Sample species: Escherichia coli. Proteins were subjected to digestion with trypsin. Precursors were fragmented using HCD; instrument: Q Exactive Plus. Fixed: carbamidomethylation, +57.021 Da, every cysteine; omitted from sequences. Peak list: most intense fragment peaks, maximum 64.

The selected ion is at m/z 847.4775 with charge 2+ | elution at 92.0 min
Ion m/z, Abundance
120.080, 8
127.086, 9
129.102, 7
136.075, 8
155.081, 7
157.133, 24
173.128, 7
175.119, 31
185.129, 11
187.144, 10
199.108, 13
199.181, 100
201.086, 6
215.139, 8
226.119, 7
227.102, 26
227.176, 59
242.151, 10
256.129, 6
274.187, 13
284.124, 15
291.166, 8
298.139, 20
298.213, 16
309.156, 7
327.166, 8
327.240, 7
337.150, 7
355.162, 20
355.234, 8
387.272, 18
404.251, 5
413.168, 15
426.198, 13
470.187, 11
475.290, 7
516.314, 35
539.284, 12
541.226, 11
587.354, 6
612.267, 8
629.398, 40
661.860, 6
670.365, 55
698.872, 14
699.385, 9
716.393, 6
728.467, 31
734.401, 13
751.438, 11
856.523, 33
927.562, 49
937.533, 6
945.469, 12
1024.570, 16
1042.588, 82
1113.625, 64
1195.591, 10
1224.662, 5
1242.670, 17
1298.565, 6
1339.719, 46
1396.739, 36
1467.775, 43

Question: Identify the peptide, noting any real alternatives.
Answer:
1) LIAGPEADAQVIELVR - very strong, 99%

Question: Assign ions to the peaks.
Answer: int(GP-CO) = 127.086, int(GP) = 155.081, int(IA-CO) = 157.133, y1 = 175.119, int(IA) = 185.129, int(PE-CO) = 199.108, a2 = 199.181, int(EA) = 201.086, int(AGP) = 226.119, int(PE) = 227.102, b2 = 227.176, int(IAG) = 242.151, y2 = 274.187, int(GPE) = 284.124, int(PEA) = 298.139, b3 = 298.213, a4 = 327.240, int(AGPE) = 355.162, b4 = 355.234, y3 = 387.272, int(PEAD) = 413.168, y4 = 516.314, int(PEADAQ) = 612.267, y5 = 629.398, y12^2 = 670.365, y13^2 = 698.872, y6 = 728.467, y14^2 = 734.401, y7 = 856.523, y8 = 927.562, y9-H2O = 1024.570, y9 = 1042.588, y10 = 1113.625, y11-H2O = 1224.662, y11 = 1242.670, y12 = 1339.719, y13 = 1396.739, y14 = 1467.775

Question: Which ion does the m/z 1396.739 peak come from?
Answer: m/z 1396.739, ion y13, the last 13 residues (GPEADAQVIELVR), charge 1+.

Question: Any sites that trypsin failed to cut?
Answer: No.